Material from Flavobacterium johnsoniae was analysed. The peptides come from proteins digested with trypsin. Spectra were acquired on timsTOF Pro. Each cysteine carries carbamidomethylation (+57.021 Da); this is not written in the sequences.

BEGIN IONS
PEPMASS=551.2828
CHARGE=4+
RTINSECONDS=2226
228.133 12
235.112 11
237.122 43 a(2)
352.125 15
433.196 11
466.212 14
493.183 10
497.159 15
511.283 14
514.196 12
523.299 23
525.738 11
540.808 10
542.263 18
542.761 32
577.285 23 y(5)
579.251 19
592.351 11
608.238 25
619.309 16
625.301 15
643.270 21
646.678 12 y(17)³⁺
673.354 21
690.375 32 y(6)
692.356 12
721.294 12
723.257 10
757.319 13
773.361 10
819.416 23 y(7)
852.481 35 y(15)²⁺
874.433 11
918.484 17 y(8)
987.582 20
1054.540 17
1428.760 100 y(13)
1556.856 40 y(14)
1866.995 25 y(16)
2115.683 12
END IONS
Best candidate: TYAYFKPGIDKVEISDLDK
ID confidence: fairly high, 90%
Monoisotopic mass: 2201.1256 Da
Precursor error: -10.7 ppm
Share of listed intensity explained: 44%
Bond coverage: 9 of 18
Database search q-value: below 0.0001
From protein: DUF4136 domain-containing protein (SAMN05444388_11386, A0A1M6S526)
Protein positions: 38-56
Protein's organism: Flavobacterium johnsoniae
Observed mass: 2201.102 Da
Residues the ladder does not order: T1-Y2, P7-K11, S15-K19